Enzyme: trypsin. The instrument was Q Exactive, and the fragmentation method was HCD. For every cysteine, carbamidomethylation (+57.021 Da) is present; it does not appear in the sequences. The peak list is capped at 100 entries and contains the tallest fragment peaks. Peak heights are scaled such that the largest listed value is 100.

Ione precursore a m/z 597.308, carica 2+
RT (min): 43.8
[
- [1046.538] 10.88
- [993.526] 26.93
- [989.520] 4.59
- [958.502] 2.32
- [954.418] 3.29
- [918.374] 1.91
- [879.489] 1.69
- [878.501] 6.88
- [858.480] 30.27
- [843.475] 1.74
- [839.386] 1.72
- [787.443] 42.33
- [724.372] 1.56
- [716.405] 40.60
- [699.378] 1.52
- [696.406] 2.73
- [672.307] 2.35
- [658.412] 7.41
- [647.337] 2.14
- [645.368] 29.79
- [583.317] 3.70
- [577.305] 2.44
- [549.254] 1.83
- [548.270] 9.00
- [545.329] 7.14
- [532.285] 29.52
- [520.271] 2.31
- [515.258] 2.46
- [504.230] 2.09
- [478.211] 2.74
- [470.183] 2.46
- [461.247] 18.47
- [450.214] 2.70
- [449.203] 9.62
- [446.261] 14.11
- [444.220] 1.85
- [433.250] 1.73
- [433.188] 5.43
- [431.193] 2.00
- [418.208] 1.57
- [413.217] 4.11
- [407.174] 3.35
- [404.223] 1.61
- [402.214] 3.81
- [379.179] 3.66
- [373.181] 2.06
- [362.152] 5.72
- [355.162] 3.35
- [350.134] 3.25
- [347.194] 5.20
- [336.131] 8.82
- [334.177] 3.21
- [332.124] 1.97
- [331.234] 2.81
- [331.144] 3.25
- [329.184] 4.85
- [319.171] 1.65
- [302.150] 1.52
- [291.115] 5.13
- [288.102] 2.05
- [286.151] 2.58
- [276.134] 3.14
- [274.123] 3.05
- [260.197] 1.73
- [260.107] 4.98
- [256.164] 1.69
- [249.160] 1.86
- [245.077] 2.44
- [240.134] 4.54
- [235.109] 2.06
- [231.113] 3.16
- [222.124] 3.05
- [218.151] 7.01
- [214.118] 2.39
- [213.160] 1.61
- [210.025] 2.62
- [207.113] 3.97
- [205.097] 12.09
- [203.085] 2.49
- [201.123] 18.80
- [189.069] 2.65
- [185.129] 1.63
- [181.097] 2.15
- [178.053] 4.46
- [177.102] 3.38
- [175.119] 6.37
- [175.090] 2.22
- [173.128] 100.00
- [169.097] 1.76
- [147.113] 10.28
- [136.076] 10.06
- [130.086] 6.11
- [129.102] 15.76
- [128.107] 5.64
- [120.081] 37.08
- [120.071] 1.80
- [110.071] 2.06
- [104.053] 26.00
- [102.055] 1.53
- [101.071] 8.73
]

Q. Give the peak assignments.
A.
y1 +R: 175.119
y3 +TQ: 404.223
y4 +G: 461.247
y5 +A: 532.285
y6 +L: 645.368
y7 +A: 716.405
y8 +A: 787.443
y9 +A: 858.480
y10 +M: 989.520
y11 +G: 1046.538
b2 +FG: 205.097
b4 +MA: 407.174
b5 +A: 478.211
b6 +A: 549.254
y2-NH3: 286.151
y4-NH3: 444.220
y5-NH3: 515.258
y7-NH3: 699.378
a2: 177.102
a4: 379.179
a5: 450.214
internal MA-CO: 175.090
internal AL: 185.129
internal GM: 189.069
internal MA: 203.085
internal AAA: 214.118
internal AAL: 256.164
internal GMA: 260.107
internal MAA: 274.123
internal GMAA: 331.144
Imm-Q: 101.071
Imm-M: 104.053
Imm-F: 120.081

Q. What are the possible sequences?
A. {"FGMAAALAGTQR": 0.99}
Looks chimeric with: TVDGYLVVEAK, 2+, precursor 597.32. Ions: y1 147.113, b2 201.123, y2 218.151, y3 347.194, y4 446.261, y5 545.329, y6 658.412, y8 878.501, y9 993.526